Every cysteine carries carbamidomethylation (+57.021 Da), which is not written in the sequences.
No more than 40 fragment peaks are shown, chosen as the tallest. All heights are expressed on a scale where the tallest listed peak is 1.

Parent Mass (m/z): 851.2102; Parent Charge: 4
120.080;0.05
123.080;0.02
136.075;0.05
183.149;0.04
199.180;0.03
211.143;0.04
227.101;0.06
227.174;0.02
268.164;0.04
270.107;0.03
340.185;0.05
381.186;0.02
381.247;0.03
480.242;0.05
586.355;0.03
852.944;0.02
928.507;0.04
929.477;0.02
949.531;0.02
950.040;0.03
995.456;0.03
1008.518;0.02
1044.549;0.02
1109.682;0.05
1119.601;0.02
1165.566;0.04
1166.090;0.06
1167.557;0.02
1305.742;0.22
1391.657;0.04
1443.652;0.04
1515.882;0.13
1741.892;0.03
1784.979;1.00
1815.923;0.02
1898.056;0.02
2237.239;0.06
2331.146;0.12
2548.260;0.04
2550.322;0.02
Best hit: GIPLPTGDTSPEPELLPGDPLPPPKEVINGNIK (0.90)
Modifications: none
Elemental formula: C154H249N37O49
Theoretical neutral mass: 3400.8130 Da
Error: -0.4 ppm
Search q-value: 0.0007
Protein match: Eukaryotic translation initiation factor 3 subunit G (Eif3g, Q9Z1D1)
Species: Mus musculus
Assignments:
| m/z | ion |
|---|---|
| 183.15 | internal IP-CO |
| 199.18 | internal LL-CO |
| 211.14 | internal IP |
| 227.10 | internal PE |
| 227.17 | internal LL |
| 268.16 | b3+ |
| 270.11 | internal PGD |
| 340.19 | internal PEL |
| 381.25 | b4+ |
| 480.24 | internal PGDPL |
| 949.53 | y18++ |
| 950.04 | y18++ M+1 |
| 1165.57 | b12+ |
| 1305.74 | y12+ |
| 1391.66 | b14+ |
| 1515.88 | y14+ |
| 1784.98 | y17+ |
| 1898.06 | y18+ |
| 2237.24 | y21+ |

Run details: Species in the dataset: Homo sapiens and Mus musculus. Polysome or detergent-resistant aggregate proteins precipitated with methanol-chloroform, reduced, alkylated and trypsin digested in urea. Peptides were separated by nanoLC on a C18 EASY-Spray column and analysed by data-dependent MS/MS on a Q Exactive Plus or Orbitrap Elite. The sample: method: HCD, Orbitrap MS/MS peak list (MaxQuant). Digestion of the proteins employed trypsin. Note that fragments of known charge are reported as if singly charged.